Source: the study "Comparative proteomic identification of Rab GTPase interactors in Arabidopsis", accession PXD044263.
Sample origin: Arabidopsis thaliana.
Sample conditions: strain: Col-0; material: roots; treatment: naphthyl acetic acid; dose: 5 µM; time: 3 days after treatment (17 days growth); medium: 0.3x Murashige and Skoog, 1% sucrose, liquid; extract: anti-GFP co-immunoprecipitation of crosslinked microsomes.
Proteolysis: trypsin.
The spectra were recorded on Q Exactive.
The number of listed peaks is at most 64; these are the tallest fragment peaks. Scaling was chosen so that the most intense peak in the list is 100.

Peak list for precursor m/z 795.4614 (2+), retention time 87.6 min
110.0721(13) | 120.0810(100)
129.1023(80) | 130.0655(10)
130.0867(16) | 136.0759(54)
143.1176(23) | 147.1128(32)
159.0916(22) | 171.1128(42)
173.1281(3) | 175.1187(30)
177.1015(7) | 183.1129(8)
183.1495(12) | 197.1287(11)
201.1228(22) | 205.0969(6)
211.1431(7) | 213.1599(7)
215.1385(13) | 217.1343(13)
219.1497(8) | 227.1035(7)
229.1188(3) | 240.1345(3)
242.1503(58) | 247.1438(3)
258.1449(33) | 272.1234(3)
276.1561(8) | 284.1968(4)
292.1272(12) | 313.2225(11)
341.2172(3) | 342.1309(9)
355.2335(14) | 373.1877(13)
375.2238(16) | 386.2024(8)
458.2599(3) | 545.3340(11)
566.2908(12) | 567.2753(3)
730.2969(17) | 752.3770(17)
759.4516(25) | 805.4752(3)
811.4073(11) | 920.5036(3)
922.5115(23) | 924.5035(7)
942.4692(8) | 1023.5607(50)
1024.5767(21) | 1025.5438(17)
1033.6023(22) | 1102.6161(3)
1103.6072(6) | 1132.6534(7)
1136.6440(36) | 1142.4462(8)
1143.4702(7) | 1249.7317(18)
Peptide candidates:
1. KSELVLDFLGLVEK, 99%
Mods: none
Chemical formula: C74H124N16O22
Precursor error: +0.4 ppm
Matched intensity: 31%
Observed mass: 1588.908 Da
Order taken from the database: K1-L4, F8-L9
Ions assigned:
147.1128,y1
276.1561,y2
375.2238,y3
545.3340,y5
805.4752,y7
920.5036,y8
1033.6023,y9
1132.6534,y10
458.2599,b4
1102.6161,b10
129.1023,y1-H2O
130.0867,y1-NH3
258.1449,y2-H2O
284.1968,int. LGL
120.0810,imm F